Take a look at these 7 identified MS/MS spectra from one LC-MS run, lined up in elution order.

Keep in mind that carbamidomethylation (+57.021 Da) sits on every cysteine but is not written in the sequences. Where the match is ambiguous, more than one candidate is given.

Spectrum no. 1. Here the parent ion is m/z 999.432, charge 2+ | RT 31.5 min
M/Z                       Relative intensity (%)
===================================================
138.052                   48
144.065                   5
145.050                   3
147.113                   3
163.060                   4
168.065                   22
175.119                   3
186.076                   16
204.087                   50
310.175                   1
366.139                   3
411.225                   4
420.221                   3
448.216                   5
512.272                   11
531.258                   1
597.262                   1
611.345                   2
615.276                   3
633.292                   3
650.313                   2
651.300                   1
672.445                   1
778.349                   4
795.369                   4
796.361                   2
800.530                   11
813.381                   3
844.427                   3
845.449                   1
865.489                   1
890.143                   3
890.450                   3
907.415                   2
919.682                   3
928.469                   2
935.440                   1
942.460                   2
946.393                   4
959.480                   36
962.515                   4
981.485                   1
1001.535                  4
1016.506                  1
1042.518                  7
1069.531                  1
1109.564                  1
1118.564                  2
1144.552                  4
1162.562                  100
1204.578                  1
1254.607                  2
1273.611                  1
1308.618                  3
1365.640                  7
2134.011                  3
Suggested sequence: FSN(+1038.38)VTTYK 90%
Formula: C84H132N12O43 | Calculated monoisotopic mass: 1996.8511 Da | Source protein: Venom allergen-like protein 12 (Q1WIQ4) | Residues: 80-87
What each peak is: HexNAc fragment (138.052), HexNAc fragment (144.065), y1 (147.113), HexNAc-2H2O (168.065), HexNAc-H2O (186.076), HexNAc (204.087), y2 (310.175), HexHexNAc (366.139), y3 (411.225), b4 (448.216), y4 (512.272), b5-H2O (531.258), y5 (611.345), b6-NH3 (633.292), b6 (650.313), b7-H2O (795.369), b7-NH3 (796.361), b7 (813.381), Y0 (959.480), Y1 (1162.562), Y1+Fuc (1308.618), Y2 (1365.640)

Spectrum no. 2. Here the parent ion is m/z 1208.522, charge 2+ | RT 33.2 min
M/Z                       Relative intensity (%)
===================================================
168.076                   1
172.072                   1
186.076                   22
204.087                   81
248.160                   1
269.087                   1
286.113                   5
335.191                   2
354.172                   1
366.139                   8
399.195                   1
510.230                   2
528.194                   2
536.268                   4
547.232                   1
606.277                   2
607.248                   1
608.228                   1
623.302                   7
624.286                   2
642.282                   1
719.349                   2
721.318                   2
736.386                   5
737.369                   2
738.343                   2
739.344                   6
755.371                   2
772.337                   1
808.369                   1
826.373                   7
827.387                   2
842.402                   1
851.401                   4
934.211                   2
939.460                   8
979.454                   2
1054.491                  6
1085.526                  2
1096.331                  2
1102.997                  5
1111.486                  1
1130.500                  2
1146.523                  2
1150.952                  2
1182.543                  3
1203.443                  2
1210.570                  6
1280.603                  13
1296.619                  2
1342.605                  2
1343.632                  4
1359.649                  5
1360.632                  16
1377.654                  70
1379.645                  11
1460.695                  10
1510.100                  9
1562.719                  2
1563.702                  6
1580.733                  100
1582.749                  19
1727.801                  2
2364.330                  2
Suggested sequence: GNNLQDLSSNSTK with an N-glycan of about 1038 Da, composition not settled 90%
What each peak is: b2 (172.072), HexNAc-H2O (186.076), HexNAc (204.087), y2 (248.160), b3-NH3 (269.087), b3 (286.113), y3 (335.191), HexHexNAc (366.139), b4 (399.195), b5-NH3 (510.230), Hex2HexNAc (528.194), y5 (536.268), y6-NH3 (606.277), y6 (623.302), b6 (642.282), y7-NH3 (719.349), y7 (736.386), b7-H2O (737.369), b7-NH3 (738.343), b7 (755.371), b8 (842.402), y8 (851.401), y9 (979.454), b11 (1130.500), Y0 (1377.654), Y1 (1580.733)

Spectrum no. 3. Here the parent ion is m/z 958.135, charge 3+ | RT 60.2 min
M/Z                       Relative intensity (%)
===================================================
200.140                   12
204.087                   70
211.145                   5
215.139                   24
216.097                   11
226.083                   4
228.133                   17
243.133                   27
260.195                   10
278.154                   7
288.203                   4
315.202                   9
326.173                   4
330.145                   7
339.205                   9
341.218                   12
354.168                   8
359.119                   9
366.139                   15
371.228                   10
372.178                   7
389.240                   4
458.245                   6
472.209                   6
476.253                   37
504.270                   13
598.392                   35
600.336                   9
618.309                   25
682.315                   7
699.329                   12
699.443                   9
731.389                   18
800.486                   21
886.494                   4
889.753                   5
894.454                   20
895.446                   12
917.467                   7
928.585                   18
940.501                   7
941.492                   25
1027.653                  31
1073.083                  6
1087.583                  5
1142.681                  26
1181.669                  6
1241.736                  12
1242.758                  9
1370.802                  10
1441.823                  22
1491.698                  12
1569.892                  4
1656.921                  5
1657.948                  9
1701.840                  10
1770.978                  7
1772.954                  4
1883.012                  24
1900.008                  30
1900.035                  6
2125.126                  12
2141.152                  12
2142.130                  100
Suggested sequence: LEENSQAEVDVKTTPIQIK with O-linked sugar of composition HexNAc2Hex2 (+730.264 Da); the site is not settled 90%
What each peak is: HexNAc (204.087), int. PI (211.145), a2 (215.139), int. SQ (216.097), b2 (243.133), y2 (260.195), int. NSQ (330.145), int. PIQ (339.205), y6-H2O²⁺ (341.218), b3-H2O (354.168), HexHexNAc (366.139), y3-NH3 (371.228), b3 (372.178), y5 (598.392), y6 (699.443), y7 (800.486), y8 (928.585), y17-H2O²⁺ (941.492), y9 (1027.653), y10 (1142.681), y11 (1241.736), y12 (1370.802), y13 (1441.823), y14 (1569.892), y15 (1656.921), y16 (1770.978), y17 (1900.008), Y0 (2142.130)

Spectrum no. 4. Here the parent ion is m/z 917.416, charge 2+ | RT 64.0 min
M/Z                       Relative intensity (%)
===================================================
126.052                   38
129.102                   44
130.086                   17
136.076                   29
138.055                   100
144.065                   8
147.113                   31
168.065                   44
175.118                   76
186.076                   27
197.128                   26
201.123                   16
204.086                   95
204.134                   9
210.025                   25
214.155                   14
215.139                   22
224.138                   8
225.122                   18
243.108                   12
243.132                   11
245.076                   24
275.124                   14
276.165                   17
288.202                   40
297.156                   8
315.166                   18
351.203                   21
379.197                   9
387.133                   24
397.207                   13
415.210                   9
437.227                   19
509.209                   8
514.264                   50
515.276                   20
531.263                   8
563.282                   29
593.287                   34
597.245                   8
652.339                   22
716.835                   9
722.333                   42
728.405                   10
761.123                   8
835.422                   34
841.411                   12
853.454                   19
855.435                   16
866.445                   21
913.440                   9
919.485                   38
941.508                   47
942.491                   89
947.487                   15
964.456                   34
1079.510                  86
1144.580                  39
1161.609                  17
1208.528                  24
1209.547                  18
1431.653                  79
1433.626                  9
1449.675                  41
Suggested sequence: N(+892.32)VTIYFGK 90%
Formula: C79H124N12O37 | Calculated monoisotopic mass: 1832.8190 Da
What each peak is: y1-H2O (129.102), y1-NH3 (130.086), imm. Y (136.076), HexNAc fragment (138.055), HexNAc fragment (144.065), y1 (147.113), HexNAc-2H2O (168.065), HexNAc-H2O (186.076), HexNAc (204.086), y2 (204.134), b3-H2O (297.156), b3 (315.166), y3 (351.203), y4 (514.264), Y0 (941.508), Y1 (1144.580)

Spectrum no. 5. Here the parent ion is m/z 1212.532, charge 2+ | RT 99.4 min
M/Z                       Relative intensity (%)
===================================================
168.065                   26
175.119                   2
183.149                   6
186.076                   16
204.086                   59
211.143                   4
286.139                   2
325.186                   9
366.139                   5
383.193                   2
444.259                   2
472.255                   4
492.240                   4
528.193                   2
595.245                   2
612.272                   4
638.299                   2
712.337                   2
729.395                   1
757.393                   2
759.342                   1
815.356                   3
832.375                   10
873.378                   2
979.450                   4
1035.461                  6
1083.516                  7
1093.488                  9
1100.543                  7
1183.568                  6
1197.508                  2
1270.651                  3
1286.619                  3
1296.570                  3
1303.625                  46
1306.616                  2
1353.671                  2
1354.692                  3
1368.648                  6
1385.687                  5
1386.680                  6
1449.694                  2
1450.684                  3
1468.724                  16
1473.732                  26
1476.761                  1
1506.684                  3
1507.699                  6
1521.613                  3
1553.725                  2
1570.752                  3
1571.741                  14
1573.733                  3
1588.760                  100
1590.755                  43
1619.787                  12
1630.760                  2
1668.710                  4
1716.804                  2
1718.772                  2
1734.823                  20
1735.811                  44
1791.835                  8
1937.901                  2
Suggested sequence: DGIPINFPNEN(+1038.38)R 90%
Formula: C100H158N20O49 | Calculated monoisotopic mass: 2423.0487 Da | Source protein: Sm29 (Sm29, O96368) | Residues: 69-80
What each peak is: HexNAc-2H2O (168.065), y1 (175.119), int. IP-CO (183.149), HexNAc-H2O (186.076), HexNAc (204.086), int. IP (211.143), b3 (286.139), int. PIN (325.186), HexHexNAc (366.139), b4 (383.193), int. PINF (472.255), Hex2HexNAc (528.193), y5-NH3 (612.272), a7 (729.395), b7 (757.393), y6-NH3 (759.342), y7-NH3 (873.378), y9-NH3 (1083.516), y9 (1100.543), y11 (1270.651), Y0 (1385.687), Y0+i (1386.680), Y1 (1588.760), Y1+Fuc (1734.823), Y2 (1791.835), Y2+Fuc (1937.901)

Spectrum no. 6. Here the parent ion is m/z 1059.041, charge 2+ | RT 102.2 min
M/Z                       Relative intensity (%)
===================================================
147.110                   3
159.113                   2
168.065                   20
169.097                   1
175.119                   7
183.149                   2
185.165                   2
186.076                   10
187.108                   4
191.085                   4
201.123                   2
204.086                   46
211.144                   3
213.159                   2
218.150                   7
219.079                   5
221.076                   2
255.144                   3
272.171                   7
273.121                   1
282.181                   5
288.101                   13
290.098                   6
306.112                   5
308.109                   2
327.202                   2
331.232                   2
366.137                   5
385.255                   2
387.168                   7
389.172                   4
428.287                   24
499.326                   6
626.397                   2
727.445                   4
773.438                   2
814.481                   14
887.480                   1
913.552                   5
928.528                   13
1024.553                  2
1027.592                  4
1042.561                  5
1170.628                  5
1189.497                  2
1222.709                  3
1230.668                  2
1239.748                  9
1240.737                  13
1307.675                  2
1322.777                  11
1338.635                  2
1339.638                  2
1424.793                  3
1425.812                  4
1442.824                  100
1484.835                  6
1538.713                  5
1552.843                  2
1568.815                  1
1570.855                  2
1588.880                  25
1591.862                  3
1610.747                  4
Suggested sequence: LVN(+876.32)VSTLQLPR picked at isotope +1 90%
Formula: C89H154N18O40 | Calculated monoisotopic mass: 2115.0570 Da | Source protein: Sulfhydryl oxidase (A0A5K4FC78) | Residues: 141-151
What each peak is: int. VS-CO (159.113), HexNAc-2H2O (168.065), int. VS-H2O (169.097), y1 (175.119), int. LP-CO (183.149), a2 (185.165), HexNAc-H2O (186.076), int. VS (187.108), HexNAc (204.086), int. LP (211.144), b2 (213.159), y2-NH3 (255.144), y2 (272.171), b3 (327.202), HexHexNAc (366.137), y3 (385.255), y5 (626.397), b7 (727.445), y7 (814.481), y8 (913.552), y9 (1027.592), Y0 (1239.748), Y1 (1442.824), Y1+Fuc (1588.880)

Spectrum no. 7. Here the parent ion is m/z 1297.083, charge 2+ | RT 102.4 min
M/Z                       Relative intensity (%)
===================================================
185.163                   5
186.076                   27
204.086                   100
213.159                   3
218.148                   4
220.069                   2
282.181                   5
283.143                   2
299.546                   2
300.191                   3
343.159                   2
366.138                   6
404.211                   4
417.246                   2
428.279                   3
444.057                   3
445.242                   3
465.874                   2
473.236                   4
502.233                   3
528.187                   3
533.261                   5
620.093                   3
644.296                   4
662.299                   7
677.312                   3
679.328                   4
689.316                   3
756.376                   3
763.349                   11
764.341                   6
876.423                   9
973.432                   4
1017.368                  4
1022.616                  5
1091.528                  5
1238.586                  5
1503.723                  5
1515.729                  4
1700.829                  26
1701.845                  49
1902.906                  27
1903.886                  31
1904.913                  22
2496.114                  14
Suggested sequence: IVSYFTN(+892.32)LTEEGEAK 90%
Formula: C110H173N19O52 | Calculated monoisotopic mass: 2592.1477 Da
What each peak is: a2 (185.163), HexNAc-H2O (186.076), HexNAc (204.086), b2 (213.159), y2 (218.148), b3-H2O (282.181), b3 (300.191), HexHexNAc (366.138), y4 (404.211), b4-H2O (445.242), Hex2HexNAc (528.187), y5 (533.261), y6-H2O (644.296), y6 (662.299), y7 (763.349), y8 (876.423), y9-NH3 (973.432), y10 (1091.528), y11 (1238.586), Y0 (1700.829), Y0+i (1701.845), Y1 (1903.886)

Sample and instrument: Species of origin: Schistosoma mansoni. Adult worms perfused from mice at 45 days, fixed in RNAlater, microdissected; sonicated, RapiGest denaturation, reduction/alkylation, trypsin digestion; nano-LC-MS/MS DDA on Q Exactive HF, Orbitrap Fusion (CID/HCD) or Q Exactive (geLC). Sample conditions: material: male posterior third (back end); time: adult, 45 days after mouse infection; sex: male. Proteolysis was carried out with trypsin.